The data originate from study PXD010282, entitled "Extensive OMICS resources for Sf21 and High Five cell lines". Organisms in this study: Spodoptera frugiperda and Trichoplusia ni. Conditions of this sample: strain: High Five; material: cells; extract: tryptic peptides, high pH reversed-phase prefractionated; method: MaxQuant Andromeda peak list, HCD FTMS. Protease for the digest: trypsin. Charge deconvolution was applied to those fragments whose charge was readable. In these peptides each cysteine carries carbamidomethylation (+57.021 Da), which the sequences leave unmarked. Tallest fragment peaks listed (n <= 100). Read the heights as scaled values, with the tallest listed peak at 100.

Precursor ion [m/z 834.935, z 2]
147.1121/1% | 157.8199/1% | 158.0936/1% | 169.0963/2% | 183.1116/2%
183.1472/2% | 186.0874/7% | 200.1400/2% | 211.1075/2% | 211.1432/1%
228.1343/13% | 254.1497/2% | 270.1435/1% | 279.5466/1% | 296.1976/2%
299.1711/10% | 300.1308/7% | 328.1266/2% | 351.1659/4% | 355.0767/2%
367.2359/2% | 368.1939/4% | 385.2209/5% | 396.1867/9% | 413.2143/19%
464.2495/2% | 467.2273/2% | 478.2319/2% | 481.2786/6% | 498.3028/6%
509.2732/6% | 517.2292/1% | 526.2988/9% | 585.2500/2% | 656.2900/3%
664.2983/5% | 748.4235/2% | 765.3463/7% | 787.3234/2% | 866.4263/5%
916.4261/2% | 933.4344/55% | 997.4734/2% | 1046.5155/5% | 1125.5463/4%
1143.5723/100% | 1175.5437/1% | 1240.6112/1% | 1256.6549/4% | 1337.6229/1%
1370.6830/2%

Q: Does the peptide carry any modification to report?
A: No, there is none to report.

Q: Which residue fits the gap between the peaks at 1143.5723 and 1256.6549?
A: They sit 113.0826 apart, and that matches leucine or isoleucine (L/I) (residue mass 113.0841).

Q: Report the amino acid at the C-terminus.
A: The residue is lysine (K).

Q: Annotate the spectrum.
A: {"y1": 147.11, "y4": 478.23, "y6": 664.30, "y7": 765.35, "y9": 933.43, "y10": 1046.52, "y11": 1143.57, "y12": 1256.65, "b2": 228.13, "b3": 299.17, "b4": 413.21, "b5": 526.30, "b2-NH3": 211.11, "b4-NH3": 396.19, "b5-NH3": 509.27, "a2": 200.14, "a4": 385.22, "a5": 498.30, "internal-NA-CO": 158.09, "internal-PA": 169.10, "internal-IP-CO": 183.15, "internal-NA": 186.09, "internal-IP": 211.14, "internal-PAT": 270.14, "internal-NAN": 300.13, "internal-PATGEE": 585.25}

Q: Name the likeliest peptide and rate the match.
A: LNANIPLPATGEEAMK (prob. 0.99)

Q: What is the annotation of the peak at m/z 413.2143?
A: m/z 413.2143 represents b4, namely the first 4 residues (LNAN), charge 1+.